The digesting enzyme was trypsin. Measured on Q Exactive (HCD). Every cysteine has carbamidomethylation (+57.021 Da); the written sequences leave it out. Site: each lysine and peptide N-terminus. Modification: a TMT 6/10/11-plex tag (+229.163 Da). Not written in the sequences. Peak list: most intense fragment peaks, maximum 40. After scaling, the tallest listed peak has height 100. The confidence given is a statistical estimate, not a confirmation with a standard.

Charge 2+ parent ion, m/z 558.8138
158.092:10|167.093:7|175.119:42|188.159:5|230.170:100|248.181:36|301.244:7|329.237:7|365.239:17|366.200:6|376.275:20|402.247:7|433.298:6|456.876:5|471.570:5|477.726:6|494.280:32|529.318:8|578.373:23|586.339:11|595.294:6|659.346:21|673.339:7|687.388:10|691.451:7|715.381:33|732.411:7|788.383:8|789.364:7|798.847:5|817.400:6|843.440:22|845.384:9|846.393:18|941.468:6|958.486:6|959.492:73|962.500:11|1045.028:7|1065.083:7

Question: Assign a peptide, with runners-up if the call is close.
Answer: VEAGEQVR
Reliability: 99%
Could also be: none close

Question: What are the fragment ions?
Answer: y1 at 175.12, y3 at 402.25, y6 at 659.35, y7 at 788.38, b1 at 329.24, b3 at 529.32, b4 at 586.34, b5 at 715.38, b6 at 843.44, y1-NH3 at 158.09, a1 at 301.24, a5 at 687.39, cleaved tag at 230.17

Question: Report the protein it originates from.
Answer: Kallikrein-13 (KLK13, Q9UKR3), residues 94 to 101.

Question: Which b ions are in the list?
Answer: b1, b3, b4, b5 and b6.

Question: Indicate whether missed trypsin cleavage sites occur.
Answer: No missed sites.